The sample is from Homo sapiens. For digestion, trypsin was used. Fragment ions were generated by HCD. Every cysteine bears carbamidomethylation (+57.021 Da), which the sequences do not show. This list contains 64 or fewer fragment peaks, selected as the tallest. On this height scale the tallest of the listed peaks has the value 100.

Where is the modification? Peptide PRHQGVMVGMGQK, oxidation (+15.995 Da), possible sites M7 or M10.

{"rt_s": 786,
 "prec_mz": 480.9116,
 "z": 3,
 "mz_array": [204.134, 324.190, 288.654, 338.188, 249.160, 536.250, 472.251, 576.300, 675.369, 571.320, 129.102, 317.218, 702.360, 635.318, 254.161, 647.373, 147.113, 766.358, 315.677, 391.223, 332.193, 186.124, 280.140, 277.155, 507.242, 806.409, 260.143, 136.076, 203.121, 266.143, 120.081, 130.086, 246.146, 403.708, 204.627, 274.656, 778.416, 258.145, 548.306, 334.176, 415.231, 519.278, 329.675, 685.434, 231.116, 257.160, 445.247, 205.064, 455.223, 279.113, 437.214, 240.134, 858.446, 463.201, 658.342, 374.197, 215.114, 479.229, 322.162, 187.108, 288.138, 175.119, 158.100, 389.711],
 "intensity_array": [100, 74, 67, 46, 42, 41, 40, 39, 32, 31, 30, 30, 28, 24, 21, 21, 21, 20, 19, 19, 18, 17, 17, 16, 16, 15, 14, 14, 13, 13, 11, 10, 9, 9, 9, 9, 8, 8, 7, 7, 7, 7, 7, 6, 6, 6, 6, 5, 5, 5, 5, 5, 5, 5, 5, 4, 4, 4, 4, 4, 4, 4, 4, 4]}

Agreement with y5 at 536.250, y6 at 635.318 and b7 at 806.409 is found for M10 but not for M7. M10 is the modified position, so the peptide reads PRHQGVMVGM[+15.9949]GQK.

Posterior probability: 99%
Annotation:
129.102 y1-H2O
130.086 y1-NH3
147.113 y1
187.108 b3-H2O++
203.121 internal VM-CO
205.064 internal GM[+15.9949]
231.116 internal VM
254.161 b2
257.160 y2-H2O
258.145 y2-NH3
260.143 b4++
280.140 b5-NH3++
288.138 internal GVM
288.654 b5++
329.675 b6-NH3++
332.193 y3
338.188 b6++
374.197 b3-NH3
391.223 b3
403.708 b7++
415.231 y4-CH4SO
472.251 y5-CH4SO
479.229 y4
519.278 b4
536.250 y5
548.306 a5
571.320 y6-CH4SO
576.300 b5
635.318 y6
647.373 a6
658.342 b6-NH3
675.369 b6
702.360 y7-CH4SO
766.358 y7
778.416 a7
806.409 b7
858.446 y9-CH4SO